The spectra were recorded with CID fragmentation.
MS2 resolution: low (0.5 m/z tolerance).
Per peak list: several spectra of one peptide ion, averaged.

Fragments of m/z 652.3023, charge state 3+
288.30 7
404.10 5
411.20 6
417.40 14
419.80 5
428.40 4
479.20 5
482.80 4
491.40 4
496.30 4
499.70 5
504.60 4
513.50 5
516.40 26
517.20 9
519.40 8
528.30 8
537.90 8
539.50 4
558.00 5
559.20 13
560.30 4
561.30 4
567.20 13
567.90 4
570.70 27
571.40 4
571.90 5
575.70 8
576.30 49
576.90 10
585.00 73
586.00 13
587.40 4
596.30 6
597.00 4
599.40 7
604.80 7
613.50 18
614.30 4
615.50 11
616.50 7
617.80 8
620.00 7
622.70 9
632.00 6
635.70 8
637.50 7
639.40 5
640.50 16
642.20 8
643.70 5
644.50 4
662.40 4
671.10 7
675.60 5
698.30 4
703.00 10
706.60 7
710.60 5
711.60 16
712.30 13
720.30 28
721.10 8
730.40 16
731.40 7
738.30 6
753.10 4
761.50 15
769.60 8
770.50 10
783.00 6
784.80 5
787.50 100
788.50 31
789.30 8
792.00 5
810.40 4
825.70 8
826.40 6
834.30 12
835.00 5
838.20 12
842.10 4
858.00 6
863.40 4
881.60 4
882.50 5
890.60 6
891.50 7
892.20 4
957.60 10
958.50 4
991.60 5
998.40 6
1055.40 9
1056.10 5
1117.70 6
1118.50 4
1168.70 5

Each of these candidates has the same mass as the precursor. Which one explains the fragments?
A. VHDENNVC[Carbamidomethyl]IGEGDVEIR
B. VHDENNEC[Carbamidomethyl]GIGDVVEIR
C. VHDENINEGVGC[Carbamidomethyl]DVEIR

Answer: B
b and y ions matched in the spectrum: 9 for A, 25 for B and 12 for C.

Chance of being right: 99%
Ions assigned: 288.30 (y2), 417.40 (y3), 516.40 (y4), 559.20 (y10^2), 585.00 (b10^2), 613.50 (b11^2), 615.50 (y5), 711.60 (b13-H2O^2), 720.30 (b13^2), 730.40 (y6), 731.40 (y6 M+1), 769.60 (y7-H2O or b14^2), 787.50 (y7), 788.50 (y7 M+1), 834.30 (b15^2), 838.20 (b7), 957.60 (y9), 958.50 (y9 M+1), 998.40 (b8), 1055.40 (b9), 1117.70 (y10), 1118.50 (y10 M+1)